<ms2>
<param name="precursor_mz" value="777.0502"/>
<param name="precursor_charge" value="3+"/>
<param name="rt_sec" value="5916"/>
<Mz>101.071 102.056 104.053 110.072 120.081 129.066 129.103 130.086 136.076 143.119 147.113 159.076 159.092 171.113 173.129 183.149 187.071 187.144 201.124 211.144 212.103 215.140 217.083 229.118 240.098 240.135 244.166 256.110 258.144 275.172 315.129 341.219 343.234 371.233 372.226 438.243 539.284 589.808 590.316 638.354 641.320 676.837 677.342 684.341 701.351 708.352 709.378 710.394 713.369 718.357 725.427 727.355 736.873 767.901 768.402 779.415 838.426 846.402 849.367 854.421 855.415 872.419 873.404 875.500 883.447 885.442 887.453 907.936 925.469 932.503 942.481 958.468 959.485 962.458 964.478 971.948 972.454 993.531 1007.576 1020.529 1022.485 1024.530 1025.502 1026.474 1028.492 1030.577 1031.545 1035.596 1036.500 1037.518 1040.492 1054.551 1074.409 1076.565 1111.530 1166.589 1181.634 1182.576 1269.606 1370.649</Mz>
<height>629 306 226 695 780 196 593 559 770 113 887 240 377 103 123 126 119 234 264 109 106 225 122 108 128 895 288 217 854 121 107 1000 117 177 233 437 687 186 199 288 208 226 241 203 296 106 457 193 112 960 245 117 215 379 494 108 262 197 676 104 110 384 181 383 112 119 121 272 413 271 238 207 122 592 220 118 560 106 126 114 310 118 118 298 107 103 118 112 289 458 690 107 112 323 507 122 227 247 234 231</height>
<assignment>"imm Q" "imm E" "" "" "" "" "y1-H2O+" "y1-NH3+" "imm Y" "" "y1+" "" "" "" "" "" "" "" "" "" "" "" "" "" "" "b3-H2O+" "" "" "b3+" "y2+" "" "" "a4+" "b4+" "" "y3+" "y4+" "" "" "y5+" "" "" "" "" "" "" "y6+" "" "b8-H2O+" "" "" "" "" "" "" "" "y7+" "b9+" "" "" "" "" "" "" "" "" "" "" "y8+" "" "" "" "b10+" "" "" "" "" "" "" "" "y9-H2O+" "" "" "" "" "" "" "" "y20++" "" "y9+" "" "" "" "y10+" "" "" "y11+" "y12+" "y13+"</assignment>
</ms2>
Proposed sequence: GSLLGCSIDITSAADSEAVTYQK
Certainty: confident
Other candidates: -
Elemental formula: C98H161N25O38S
Share of listed intensity explained: 39%
Backbone bonds with an ion: 16 of 22

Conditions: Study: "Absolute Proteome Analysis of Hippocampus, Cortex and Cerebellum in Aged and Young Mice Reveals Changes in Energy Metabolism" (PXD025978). Derived from Mus musculus. The sample: strain: C57BL/10J; extract: SDS lysate, MED FASP LysC and trypsin digest. Protease used: trypsin. The peptide ions were fragmented by HCD; the mass spectrometer was Q Exactive HF.